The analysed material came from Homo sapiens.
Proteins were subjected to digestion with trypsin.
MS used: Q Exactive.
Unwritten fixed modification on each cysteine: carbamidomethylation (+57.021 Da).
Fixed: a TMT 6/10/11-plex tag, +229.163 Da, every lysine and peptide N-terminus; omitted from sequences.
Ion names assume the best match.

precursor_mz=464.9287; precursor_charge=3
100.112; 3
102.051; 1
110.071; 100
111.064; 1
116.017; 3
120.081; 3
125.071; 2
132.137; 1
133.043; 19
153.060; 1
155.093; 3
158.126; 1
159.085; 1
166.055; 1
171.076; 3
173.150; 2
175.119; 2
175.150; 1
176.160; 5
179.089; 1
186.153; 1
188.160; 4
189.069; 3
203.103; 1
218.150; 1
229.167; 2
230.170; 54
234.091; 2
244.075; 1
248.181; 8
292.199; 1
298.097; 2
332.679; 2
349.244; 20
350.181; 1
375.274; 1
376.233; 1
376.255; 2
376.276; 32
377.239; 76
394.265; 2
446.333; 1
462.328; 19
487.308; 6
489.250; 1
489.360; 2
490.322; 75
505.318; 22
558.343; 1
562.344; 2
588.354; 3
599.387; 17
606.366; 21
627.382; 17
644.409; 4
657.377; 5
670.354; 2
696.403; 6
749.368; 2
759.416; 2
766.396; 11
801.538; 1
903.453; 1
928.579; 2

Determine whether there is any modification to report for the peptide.
No, nothing to report.

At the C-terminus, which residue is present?
Lysine, K.

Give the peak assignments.
y1 376.28 | y2 505.32 | y3 606.37 | y4 766.40 | y5 903.45 | b1 377.24 | b2 490.32 | b3 627.38 | y2-H2O 487.31 | y3-H2O 588.35 | y4-NH3 749.37 | a1 349.24 | a2 462.33 | a3 599.39 | internal-HC 298.10 | Imm-H 110.07 | Imm-F 120.08 | Imm-C(cam) 133.04 | intact tag 230.17

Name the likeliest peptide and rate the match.
* FLHCTEK, 0.99